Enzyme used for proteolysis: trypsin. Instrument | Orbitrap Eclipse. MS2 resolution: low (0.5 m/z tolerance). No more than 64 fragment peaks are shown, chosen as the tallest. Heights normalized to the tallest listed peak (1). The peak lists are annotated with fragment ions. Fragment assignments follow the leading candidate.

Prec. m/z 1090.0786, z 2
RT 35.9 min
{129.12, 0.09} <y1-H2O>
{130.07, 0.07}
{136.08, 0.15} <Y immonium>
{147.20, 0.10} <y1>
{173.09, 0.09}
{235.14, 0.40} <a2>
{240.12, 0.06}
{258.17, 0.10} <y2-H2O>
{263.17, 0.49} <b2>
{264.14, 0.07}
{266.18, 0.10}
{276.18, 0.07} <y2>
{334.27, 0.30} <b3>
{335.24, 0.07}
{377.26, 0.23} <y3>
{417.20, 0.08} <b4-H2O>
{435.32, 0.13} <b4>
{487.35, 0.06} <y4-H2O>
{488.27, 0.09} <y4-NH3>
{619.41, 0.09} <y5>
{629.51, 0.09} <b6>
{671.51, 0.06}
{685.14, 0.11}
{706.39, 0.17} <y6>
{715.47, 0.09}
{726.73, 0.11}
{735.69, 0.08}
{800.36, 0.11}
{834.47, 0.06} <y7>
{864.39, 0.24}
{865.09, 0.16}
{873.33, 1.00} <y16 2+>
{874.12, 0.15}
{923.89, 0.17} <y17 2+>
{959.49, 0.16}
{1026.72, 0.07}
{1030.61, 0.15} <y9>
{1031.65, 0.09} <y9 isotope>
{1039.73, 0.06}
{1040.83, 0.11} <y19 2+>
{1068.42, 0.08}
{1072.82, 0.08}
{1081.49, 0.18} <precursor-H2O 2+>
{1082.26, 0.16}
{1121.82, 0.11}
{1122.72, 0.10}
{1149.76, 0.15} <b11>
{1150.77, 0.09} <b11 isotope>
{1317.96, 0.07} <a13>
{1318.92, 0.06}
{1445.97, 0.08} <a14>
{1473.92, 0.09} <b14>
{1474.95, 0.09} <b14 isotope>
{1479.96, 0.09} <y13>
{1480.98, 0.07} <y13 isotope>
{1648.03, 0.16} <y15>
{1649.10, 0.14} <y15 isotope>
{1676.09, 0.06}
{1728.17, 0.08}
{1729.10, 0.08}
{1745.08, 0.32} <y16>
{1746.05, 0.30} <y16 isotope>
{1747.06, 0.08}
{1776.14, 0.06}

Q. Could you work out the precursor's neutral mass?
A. Subtract 1.00728 from the m/z and multiply the result by 2: 2178.143 Da.

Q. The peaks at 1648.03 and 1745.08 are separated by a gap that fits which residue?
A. The distance between the peaks is 97.05, which fits the residue mass of proline (P), 97.05.

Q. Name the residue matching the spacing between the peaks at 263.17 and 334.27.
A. Between the peaks lies a gap of 71.10, matching alanine (A), for which the residue mass is 71.04.

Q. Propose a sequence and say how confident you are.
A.
1) VYATPPAPRPVPVQSNQTEK - 99%

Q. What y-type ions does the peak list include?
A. y1, y2, y3, y5, y6, y7, y9, y13, y15, y16, y17 and y19.

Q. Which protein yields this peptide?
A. Rhoptry neck protein 2 (RON2, B6KV60), residues 291 to 310.